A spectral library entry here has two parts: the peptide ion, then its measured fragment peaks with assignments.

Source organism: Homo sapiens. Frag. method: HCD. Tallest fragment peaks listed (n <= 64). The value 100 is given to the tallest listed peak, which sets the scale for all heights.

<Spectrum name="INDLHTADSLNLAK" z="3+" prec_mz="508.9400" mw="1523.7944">
<m_z>110.073 120.082 129.104 130.088 131.119 136.077 147.114 183.114 200.141 201.126 211.109 218.152 228.137 230.079 239.116 251.152 315.170 330.955 331.237 343.165 346.932 364.943 366.182 428.255 430.937 445.282 448.947 452.230 463.195 466.959 480.222 481.821 526.286 535.290 541.256 558.370 581.273 582.827 591.834 640.346 645.403 649.349 654.342 688.851 697.363 697.859 706.369 760.425 767.336 776.406 831.466 854.377 887.441 914.505 932.515 949.447 950.434 967.462 1051.570 1063.504 1064.486 1069.575 1081.505 1194.580</m_z>
<int>44 5 31 20 8 9 33 19 21 8 7 36 26 27 9 19 5 26 16 21 28 26 14 9 20 23 70 13 9 8 28 8 47 51 8 5 11 27 23 18 26 28 8 25 38 69 100 32 12 18 40 8 9 9 87 11 8 13 8 9 8 28 24 8</int>
<ann>"Imm-H" "" "y(1)-18" "y(1)-17" "" "" "y(1)" "" "a(2)" "y(2)-17" "b(2)-17" "y(2)" "b(2)" "int(ND)" "int(HT)" "int(LH)" "a(3)" "" "y(3)" "b(3)" "" "" "int(DLH)" "y(4)-17" "" "y(4)" "" "" "" "" "int(NDLH)" "" "y(10)-18(2+)" "y(10)(2+)" "" "y(5)" "" "y(11)-18(2+)" "y(11)(2+)" "y(12)-18(2+)" "y(6)" "y(12)(2+)" "b(12)(2+)" "" "y(13)-18(2+)" "y(13)-17(2+)" "y(13)(2+)" "y(7)" "" "" "y(8)" "" "" "y(9)-18" "y(9)" "b(9)-18" "b(9)-17" "b(9)" "y(10)-18" "" "" "y(10)" "" "b(11)"</ann>
</Spectrum>
Posterior probability: 0.99

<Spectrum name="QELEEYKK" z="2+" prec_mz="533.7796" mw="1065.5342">
<m_z>126.092 129.067 129.104 130.088 136.077 147.114 149.046 167.057 195.078 197.130 208.066 210.081 212.105 213.088 215.141 225.045 230.116 231.022 232.064 239.097 240.100 241.084 243.136 257.200 258.112 259.094 264.984 275.211 284.012 292.169 295.015 299.065 306.994 326.173 339.680 353.185 354.169 372.180 405.228 421.215 422.037 438.276 457.030 460.729 482.231 483.215 499.042 515.768 516.265 524.775 525.270 549.309 567.319 611.273 612.266 678.357 696.363 746.344 774.333 809.447 902.432 920.450 921.435 938.493</m_z>
<int>2 1 34 12 4 22 1 4 8 1 9 21 8 6 3 5 8 1 5 12 13 11 11 4 7 4 9 12 1 12 1 5 29 5 4 4 10 5 11 1 4 16 4 3 6 7 8 9 12 87 100 5 18 12 6 7 24 1 11 27 11 4 2 5</int>
<ann>"" "" "y(1)-18" "y(1)-17" "Imm-Y" "y(1)" "" "" "" "" "" "" "" "" "int(EL-28)" "" "a(2)" "" "" "" "b(2)-18" "b(2)-17" "int(EL)" "y(2)-18" "b(2)" "int(EE)" "" "y(2)" "" "int(YK)" "" "" "" "" "y(5)-18(2+)" "b(3)-18" "b(3)-17" "int(ELE)" "y(6)(2+)" "int(EYK)" "" "y(3)" "" "b(7)(2+)" "b(4)-18" "b(4)-17" "" "" "" "precursor-18(2+)" "precursor-17(2+)" "y(4)-18" "y(4)" "b(5)-18" "" "y(5)-18" "y(5)" "" "b(6)-18" "y(6)" "b(7)-18" "b(7)" "" "y(7)"</ann>
</Spectrum>
Posterior probability: 0.99

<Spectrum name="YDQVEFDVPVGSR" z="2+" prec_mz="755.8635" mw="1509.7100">
<m_z>120.081 129.102 130.086 136.076 147.113 175.119 181.098 183.113 183.150 187.144 200.139 215.139 221.128 226.118 229.118 233.092 240.134 244.093 244.165 251.103 260.197 279.097 296.124 298.140 311.141 319.174 340.151 343.162 357.178 357.249 379.161 390.129 392.146 407.156 431.157 478.230 491.213 498.267 506.224 515.293 521.793 522.801 534.327 535.301 567.277 582.852 607.812 614.361 680.359 686.396 712.362 713.428 729.389 808.462 809.456 849.477 876.457 987.493 1005.499 1104.567 1164.698 1215.583 1232.615 1347.639</m_z>
<int>38 26 5 78 12 15 4 7 6 11 10 6 7 9 8 9 8 19 15 14 5 23 8 5 4 6 6 6 5 13 7 7 7 50 7 6 5 16 6 77 6 7 7 6 7 11 7 81 7 5 5 6 36 8 5 5 51 10 100 47 11 5 7 6</int>
<ann>"Imm-F" "" "" "Imm-Y" "" "y(1)" "" "" "" "" "" "" "" "" "int(VE)" "" "" "int(DQ)" "" "a(2)" "" "b(2)" "" "" "" "y(3)" "" "int(DQV)" "int(QVE)" "" "a(3)" "b(3)-17" "int(EFD)" "b(3)" "" "a(4)" "int(VEFD)" "y(5)-17" "b(4)" "y(5)" "" "" "" "" "" "" "y(11)-18(2+)" "y(6)" "" "" "y(7)-17" "" "y(7)" "" "" "" "y(8)" "y(9)-18" "y(9)" "y(10)" "" "" "y(11)" ""</ann>
</Spectrum>
Posterior probability: 0.99

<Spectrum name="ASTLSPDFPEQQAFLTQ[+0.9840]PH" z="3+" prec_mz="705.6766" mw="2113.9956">
<m_z>110.072 120.082 129.103 156.077 185.093 187.145 213.088 215.140 224.104 227.103 233.166 235.120 240.098 242.114 253.130 257.125 260.125 284.162 300.121 302.173 311.136 327.204 329.147 345.215 355.162 355.200 360.156 364.163 372.191 373.210 382.173 419.194 424.221 442.231 447.189 460.243 483.222 554.260 586.250 596.307 640.302 648.817 701.332 714.317 722.348 722.853 731.339 734.398 743.375 783.370 801.377 814.412 819.393 828.392 833.464 842.372 913.408 925.450 929.407 942.469 1044.499 1045.493 1053.501 1296.629</m_z>
<int>8 19 4 21 6 6 20 5 11 12 4 30 5 29 100 5 8 6 9 5 9 5 7 5 18 12 13 12 7 6 10 6 13 10 6 15 45 10 7 30 6 15 6 10 6 6 5 14 38 10 10 27 10 8 9 11 8 7 5 9 4 4 5 13</int>
<ann>"Imm-H" "Imm-F" "" "y(1)" "int(SP)" "int(TL-28)" "int(PD)" "int(TL)" "" "int(PE)" "" "y(2)-18" "" "y(4)(2+)" "y(2)" "int(QQ)" "b(3)" "int(STL-18)" "int(SPD)" "int(STL)" "" "" "" "a(4)" "int(PEQ)" "b(4)-18" "int(PDF)" "y(3)-18" "y(6)(2+)" "b(4)" "y(3)" "" "" "b(5)-18" "int(SPDF)" "b(5)" "y(4)" "int(PEQQA)" "int(PDFPE)" "y(5)" "y(11)-17(2+)" "y(11)(2+)" "int(PEQQAF)" "int(PDFPEQ)" "y(12)(2+)" "y(12)(2+) isotope" "" "" "y(6)" "" "b(8)-18" "y(7)" "b(8)" "y(14)(2+)" "" "" "" "y(8)-17" "" "y(8)" "" "b(10)" "y(9)-17" "y(11)"</ann>
</Spectrum>
Posterior probability: 0.99

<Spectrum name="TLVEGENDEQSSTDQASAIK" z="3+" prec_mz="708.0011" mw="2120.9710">
<m_z>101.071 102.055 120.065 129.102 130.086 136.076 145.098 147.076 147.113 148.061 173.129 185.091 185.165 187.144 199.071 201.123 203.101 213.160 215.139 217.081 229.117 230.077 244.092 259.091 260.197 314.206 327.129 331.236 341.217 343.160 418.264 443.247 456.241 463.165 488.246 489.304 508.725 520.227 520.735 526.773 545.180 550.271 555.310 559.281 617.361 644.253 647.251 714.295 717.826 722.349 732.389 769.420 825.852 833.443 858.376 920.464 961.390 970.398 1005.422 1007.500 1052.527 1119.521 1135.534 1184.573</m_z>
<int>30 40 12 7 22 8 6 7 32 6 8 6 27 93 7 23 8 13 100 8 30 12 23 21 9 27 8 8 8 8 22 8 6 8 7 10 6 6 8 7 6 8 8 7 11 8 21 6 9 9 59 12 7 44 27 47 11 8 8 55 28 8 11 8</int>
<ann>"Imm-Q" "Imm-E" "" "y(1)-18" "y(1)-17" "" "" "" "y(1)" "" "" "" "int(LV-28)" "a(2)" "int(TD-18)" "y(4)-17(2+)" "" "int(LV)" "b(2)" "int(TD)" "int(VE)" "int(ND)" "int(EN)" "" "y(2)" "b(3)" "" "y(3)" "" "" "y(4)" "b(4)" "" "" "" "y(5)" "" "" "" "" "" "" "" "y(11)-18(2+)" "y(6)" "" "" "" "" "" "y(7)" "" "" "y(8)" "b(8)" "y(9)" "" "b(9)-17" "" "y(10)" "" "" "" ""</ann>
</Spectrum>
Posterior probability: 0.99